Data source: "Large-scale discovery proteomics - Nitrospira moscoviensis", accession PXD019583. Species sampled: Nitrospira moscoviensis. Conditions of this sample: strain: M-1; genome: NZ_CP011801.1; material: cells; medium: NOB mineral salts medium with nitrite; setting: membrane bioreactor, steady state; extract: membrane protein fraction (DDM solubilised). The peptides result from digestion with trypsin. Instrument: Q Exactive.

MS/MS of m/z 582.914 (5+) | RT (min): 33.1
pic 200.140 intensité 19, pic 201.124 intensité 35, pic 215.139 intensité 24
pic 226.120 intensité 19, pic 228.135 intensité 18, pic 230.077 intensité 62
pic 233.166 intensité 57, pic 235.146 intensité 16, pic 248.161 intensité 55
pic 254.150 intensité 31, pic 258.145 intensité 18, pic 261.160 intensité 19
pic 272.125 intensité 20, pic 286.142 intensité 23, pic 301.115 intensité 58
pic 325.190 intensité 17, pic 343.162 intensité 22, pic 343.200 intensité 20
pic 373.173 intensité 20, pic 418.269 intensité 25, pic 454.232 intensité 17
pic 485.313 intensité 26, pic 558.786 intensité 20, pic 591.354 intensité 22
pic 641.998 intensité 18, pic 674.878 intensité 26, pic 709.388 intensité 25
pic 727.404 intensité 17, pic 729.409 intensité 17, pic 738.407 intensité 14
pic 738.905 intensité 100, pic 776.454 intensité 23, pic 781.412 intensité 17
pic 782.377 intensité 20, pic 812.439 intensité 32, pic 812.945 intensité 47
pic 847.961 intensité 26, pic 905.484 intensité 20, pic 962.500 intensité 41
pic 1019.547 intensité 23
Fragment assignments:
248.161: y2 +TK
418.269: y4 +GI
776.454: y8
674.878: y13(2+)
738.905: y15(2+) +GA
812.439: y16(2+) +F
847.961: y17(2+) +A
905.484: y18(2+) +D
962.500: y19(2+) +N
641.998: y19(3+)
343.200: b4
727.404: b8
201.124: y4-NH3(2+)
325.190: b4-H2O
709.388: b8-H2O
200.140: IN-CO internal
215.139: IT internal
228.135: IN internal
230.077: ND internal
233.166: FI-CO internal
258.145: SLG internal
261.160: FI internal
272.125: GDV internal
286.142: LGD internal
301.115: NDA internal
343.162: IND internal
373.173: SLGD internal
812.945: y16(2+) iso1
Shortlist:
- ALASLGDVFINDAFGAAHRAHASTVGITK, 90%
PTMs: none; Elemental formula: C129H204N38O39; Share of listed intensity explained: 79%; Bonds covered: 11 of 28; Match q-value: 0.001; From protein: Phosphoglycerate kinase (pgk, A0A0K2G913); Protein positions: 136-164; Neutral mass: 2909.534 Da